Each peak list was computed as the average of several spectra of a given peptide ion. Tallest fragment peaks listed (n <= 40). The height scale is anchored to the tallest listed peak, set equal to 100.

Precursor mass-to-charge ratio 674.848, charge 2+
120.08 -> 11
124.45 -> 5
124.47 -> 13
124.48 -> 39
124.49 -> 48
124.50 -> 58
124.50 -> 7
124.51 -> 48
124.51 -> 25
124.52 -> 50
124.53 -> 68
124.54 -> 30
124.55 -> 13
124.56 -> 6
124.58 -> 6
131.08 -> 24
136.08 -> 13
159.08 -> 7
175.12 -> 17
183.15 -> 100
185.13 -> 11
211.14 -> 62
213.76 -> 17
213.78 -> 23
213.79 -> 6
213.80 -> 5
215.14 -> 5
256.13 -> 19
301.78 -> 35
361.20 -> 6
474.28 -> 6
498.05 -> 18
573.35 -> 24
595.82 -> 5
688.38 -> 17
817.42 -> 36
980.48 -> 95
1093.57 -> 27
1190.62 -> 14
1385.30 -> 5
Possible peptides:
- SAPLYEDVIWR	0.99
PTMs: none; Monoisotopic mass: 1347.6823 Da; Taxon: Escherichia coli; Order not fixed by the main ion series: S1-A2
Identified fragments:
120.08 -> 11 ?
124.45 -> 5 ?
124.47 -> 13 ?
124.48 -> 39 ?
124.49 -> 48 ?
124.50 -> 58 ?
124.50 -> 7 ?
124.51 -> 48 ?
124.51 -> 25 ?
124.52 -> 50 ?
124.53 -> 68 ?
124.54 -> 30 ?
124.55 -> 13 ?
124.56 -> 6 ?
124.58 -> 6 ?
131.08 -> 24 a2
136.08 -> 13 Imm-Y
159.08 -> 7 b2
175.12 -> 17 y1
183.15 -> 100 ?
185.13 -> 11 ?
211.14 -> 62 ?
213.76 -> 17 ?
213.78 -> 23 ?
213.79 -> 6 ?
213.80 -> 5 ?
215.14 -> 5 ?
256.13 -> 19 b3
301.78 -> 35 ?
361.20 -> 6 y2
474.28 -> 6 y3
498.05 -> 18 ?
573.35 -> 24 y4
595.82 -> 5 y9(2+)
688.38 -> 17 y5
817.42 -> 36 y6
980.48 -> 95 y7
1093.57 -> 27 y8
1190.62 -> 14 y9
1385.30 -> 5 ?

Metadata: The sample analysed here came from Escherichia coli. Precursors were fragmented using HCD.